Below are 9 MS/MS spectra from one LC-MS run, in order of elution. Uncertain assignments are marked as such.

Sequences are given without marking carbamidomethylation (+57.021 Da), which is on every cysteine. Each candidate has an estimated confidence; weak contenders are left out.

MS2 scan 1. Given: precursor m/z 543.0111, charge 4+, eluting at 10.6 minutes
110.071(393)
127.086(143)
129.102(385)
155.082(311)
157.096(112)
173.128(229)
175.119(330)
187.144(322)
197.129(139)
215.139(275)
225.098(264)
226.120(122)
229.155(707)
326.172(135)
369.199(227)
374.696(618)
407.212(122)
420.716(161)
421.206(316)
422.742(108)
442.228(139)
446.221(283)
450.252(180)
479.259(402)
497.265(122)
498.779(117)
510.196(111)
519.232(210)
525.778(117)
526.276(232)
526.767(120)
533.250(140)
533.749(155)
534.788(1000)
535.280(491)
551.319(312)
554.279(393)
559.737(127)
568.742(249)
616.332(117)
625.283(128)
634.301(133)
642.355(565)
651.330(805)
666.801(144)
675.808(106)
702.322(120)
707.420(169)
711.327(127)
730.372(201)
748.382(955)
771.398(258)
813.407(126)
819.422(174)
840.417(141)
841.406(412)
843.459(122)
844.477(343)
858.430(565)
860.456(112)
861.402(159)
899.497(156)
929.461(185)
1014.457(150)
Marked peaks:
175.119  y_1
369.199  y_3
554.279  y_5
651.330  y_6
326.172  y_6^2
748.382  y_7
374.696  y_7^2
819.422  y_8
215.139  b_2
625.283  b_11^2
675.808  b_12^2
711.327  b_13^2
634.301  y_6-NH3
197.129  b_2-H2O
666.801  b_12-H2O^2
702.322  b_13-H2O^2
187.144  a_2
110.071  Imm-H
Top candidate: LTVASHEEMHNTAPPGQGHR
P(correct): 90%

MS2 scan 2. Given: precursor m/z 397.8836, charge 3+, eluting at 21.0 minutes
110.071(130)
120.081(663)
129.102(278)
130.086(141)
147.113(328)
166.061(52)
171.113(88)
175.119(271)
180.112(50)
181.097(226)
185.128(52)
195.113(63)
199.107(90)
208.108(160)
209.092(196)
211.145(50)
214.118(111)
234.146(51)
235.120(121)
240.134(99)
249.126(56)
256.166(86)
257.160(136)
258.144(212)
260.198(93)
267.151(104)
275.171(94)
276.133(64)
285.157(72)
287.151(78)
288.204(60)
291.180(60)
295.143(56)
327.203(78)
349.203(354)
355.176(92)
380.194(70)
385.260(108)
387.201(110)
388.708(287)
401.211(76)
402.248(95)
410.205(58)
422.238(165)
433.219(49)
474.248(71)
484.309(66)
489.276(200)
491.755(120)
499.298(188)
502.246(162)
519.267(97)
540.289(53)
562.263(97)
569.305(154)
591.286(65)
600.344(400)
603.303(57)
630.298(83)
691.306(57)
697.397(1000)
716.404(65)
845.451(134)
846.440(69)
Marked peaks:
147.113  y_1
260.198  y_2
433.219  b_3
562.263  b_4
691.306  b_5
129.102  y_1-H2O
130.086  y_1-NH3
484.309  y_4-NH3
287.151  b_2-NH3
208.108  b_3-H2O^2
120.081  Imm-F
Top candidate: FREEEQLLK
P(correct): 98%

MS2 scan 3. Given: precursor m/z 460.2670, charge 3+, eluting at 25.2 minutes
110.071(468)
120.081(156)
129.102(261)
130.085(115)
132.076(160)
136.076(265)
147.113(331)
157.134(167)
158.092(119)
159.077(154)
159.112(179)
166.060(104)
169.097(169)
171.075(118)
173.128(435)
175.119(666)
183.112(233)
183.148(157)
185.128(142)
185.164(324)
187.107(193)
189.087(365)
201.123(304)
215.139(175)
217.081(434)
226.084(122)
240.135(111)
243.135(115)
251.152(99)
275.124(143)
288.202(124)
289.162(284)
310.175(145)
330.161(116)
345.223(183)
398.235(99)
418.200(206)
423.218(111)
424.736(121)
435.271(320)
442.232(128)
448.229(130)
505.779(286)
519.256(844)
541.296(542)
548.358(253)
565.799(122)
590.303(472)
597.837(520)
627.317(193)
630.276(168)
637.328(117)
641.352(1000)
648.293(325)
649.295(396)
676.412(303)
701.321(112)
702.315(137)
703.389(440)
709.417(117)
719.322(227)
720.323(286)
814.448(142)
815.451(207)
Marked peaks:
147.113  y_1
310.175  y_2
129.102  y_1-H2O
130.085  y_1-NH3
185.164  a_2
110.071  Imm-H
136.076  Imm-Y
Top candidate: LVHHILQDIYK
P(correct): 50%
Next best: KSSPNAFVLFLR (confidence 20%)

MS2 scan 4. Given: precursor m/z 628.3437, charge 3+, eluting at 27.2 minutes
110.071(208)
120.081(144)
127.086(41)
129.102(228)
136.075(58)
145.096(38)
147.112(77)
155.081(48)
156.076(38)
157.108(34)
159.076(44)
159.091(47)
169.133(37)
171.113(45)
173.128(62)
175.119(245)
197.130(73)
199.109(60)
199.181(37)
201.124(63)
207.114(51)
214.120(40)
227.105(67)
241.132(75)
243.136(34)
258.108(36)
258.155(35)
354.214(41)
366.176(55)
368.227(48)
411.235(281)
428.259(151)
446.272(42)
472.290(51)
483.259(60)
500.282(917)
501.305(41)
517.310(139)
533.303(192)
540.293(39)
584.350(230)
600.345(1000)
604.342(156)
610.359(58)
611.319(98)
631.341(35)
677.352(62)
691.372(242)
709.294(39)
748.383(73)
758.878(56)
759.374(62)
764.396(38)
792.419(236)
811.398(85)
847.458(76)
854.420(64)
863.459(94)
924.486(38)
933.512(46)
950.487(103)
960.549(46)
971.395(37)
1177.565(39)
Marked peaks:
175.119  y_1
446.272  y_4
533.303  y_5
604.342  y_6
691.372  y_7
792.419  y_8
863.459  y_9
950.487  y_10
933.512  b_8
157.108  y_1-H2O
428.259  y_4-H2O
120.081  Imm-F
Top candidate: KLKPTMSFSATSASSLAR
P(correct): 90%

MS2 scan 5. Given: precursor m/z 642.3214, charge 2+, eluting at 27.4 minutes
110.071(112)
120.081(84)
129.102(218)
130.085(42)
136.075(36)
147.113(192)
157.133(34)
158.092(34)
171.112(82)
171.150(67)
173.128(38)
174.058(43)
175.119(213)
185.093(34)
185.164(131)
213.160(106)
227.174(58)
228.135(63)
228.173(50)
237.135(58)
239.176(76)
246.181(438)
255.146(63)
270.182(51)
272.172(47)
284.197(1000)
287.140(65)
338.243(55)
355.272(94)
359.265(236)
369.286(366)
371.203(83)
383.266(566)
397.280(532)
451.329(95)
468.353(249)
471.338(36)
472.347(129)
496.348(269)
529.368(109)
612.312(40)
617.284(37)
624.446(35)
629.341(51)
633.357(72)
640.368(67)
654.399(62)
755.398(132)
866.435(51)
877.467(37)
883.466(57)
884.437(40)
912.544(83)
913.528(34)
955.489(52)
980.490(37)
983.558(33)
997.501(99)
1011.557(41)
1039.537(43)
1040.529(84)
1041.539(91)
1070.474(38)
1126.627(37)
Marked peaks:
147.113  y_1
246.181  y_2
640.368  y_6
755.398  y_7
883.466  y_8
997.501  y_9
174.058  b_1
287.140  b_2
129.102  y_1-H2O
130.085  y_1-NH3
866.435  y_8-NH3
980.490  y_9-NH3
110.071  Imm-H
Top candidate: [Acetyl]-MLNQDSAVHVK
P(correct): 99%

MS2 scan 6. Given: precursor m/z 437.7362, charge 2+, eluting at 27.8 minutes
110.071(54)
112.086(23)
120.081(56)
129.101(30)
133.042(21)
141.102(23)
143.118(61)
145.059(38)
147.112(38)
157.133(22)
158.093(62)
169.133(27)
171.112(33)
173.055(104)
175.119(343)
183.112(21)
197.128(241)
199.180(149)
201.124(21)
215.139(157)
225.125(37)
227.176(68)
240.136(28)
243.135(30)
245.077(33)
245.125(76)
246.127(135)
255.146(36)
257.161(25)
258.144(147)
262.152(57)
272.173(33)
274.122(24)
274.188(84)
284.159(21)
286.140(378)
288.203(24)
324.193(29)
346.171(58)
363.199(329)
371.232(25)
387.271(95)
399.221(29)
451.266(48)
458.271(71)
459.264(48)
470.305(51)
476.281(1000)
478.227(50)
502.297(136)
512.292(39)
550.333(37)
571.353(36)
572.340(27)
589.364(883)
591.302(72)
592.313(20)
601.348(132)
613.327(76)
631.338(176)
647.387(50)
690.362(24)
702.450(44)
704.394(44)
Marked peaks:
175.119  y_1
274.188  y_2
387.271  y_3
502.297  y_4
631.338  y_5
243.135  b_2
158.093  y_1-NH3
257.161  y_2-NH3
613.327  y_5-H2O
225.125  b_2-H2O
215.139  a_2
112.086  Imm-R-NH3
Top candidate: ELEDLVR at M+1
P(correct): 90%

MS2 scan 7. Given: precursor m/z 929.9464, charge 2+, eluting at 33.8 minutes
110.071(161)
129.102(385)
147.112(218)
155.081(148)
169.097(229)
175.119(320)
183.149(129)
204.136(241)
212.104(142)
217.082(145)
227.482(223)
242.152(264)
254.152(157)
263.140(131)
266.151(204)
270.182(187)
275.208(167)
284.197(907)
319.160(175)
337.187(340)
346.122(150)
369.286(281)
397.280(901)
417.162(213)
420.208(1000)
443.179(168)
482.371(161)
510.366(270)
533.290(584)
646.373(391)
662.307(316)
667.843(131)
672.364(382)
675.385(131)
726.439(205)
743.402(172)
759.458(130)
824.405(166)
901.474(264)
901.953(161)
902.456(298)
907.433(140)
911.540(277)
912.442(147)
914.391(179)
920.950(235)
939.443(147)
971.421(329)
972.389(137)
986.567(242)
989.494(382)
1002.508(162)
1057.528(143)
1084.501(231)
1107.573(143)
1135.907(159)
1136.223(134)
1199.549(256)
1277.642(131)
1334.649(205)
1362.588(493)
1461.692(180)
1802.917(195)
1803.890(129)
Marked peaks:
175.119  y_1
420.208  y_3
662.307  y_6
914.391  y_8
971.421  y_9
1084.501  y_10
1362.588  y_12
270.182  b_3
129.102  a_2
920.950  precursor-H2O^2
110.071  Imm-H
Top candidate: GVIQVYDLGHDGQGMNR
P(correct): 98%

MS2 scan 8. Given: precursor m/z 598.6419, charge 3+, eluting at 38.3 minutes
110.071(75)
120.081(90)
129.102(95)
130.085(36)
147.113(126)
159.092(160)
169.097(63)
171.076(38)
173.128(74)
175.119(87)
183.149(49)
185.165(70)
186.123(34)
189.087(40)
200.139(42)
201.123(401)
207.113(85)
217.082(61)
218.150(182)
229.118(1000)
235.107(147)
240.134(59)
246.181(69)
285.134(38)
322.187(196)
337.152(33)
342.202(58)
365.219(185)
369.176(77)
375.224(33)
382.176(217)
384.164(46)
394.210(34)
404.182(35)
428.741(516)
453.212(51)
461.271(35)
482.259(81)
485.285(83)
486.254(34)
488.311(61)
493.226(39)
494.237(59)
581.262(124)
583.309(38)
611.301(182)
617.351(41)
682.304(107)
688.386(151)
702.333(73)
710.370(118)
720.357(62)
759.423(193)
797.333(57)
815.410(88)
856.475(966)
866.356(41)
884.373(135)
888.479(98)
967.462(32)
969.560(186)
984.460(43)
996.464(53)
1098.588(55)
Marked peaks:
147.113  y_1
461.271  y_4
888.479  y_8
285.134  b_2
493.226  b_4
720.357  b_7
129.102  y_1-H2O
130.085  y_1-NH3
404.182  b_3-H2O
110.071  Imm-H
120.081  Imm-F
159.092  Imm-W
Top candidate: HFHALGGWGELQNSIK
P(correct): 90%
Looks chimeric with: VELPAAELEVK, 2+, precursor 599.34. Ions: b_2 229.118, y_2 246.181, b_3 342.202, y_3 375.224, y_4 488.311, y_5 617.351, y_6 688.386, b_7 710.370, y_7 759.423, y_8 856.475, y_9 969.560

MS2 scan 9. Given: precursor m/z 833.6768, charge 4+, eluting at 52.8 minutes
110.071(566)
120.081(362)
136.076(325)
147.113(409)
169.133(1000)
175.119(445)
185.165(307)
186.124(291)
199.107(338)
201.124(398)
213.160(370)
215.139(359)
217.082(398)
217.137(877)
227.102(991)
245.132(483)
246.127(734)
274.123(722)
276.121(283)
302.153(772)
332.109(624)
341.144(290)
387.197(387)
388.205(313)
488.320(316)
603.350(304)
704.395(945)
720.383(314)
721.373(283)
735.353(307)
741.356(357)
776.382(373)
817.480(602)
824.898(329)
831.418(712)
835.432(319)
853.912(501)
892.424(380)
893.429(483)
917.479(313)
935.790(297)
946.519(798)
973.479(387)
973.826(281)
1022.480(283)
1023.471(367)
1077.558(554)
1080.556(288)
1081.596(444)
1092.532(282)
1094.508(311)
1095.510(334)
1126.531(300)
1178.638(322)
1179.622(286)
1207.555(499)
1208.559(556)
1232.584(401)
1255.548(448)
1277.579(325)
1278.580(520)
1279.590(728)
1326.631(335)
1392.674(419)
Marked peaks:
147.113  y_1
917.479  y_8
741.356  y_13^2
853.912  y_15^2
245.132  b_2
302.153  b_3
217.137  a_2
110.071  Imm-H
120.081  Imm-F
Top candidate: LMGILDILDEENRLPQPSDQHFTSAVHQK
P(correct): 60%

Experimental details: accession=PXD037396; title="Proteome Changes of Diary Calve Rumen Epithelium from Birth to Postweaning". Material from Bos taurus was analysed. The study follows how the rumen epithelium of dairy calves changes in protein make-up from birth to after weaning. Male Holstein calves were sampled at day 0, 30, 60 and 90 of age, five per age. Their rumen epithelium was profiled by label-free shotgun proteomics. Conditions of this sample: strain: Holstein; material: rumen epithelium. The digesting enzyme was trypsin. How were the spectra acquired? On Q Exactive HF, using HCD.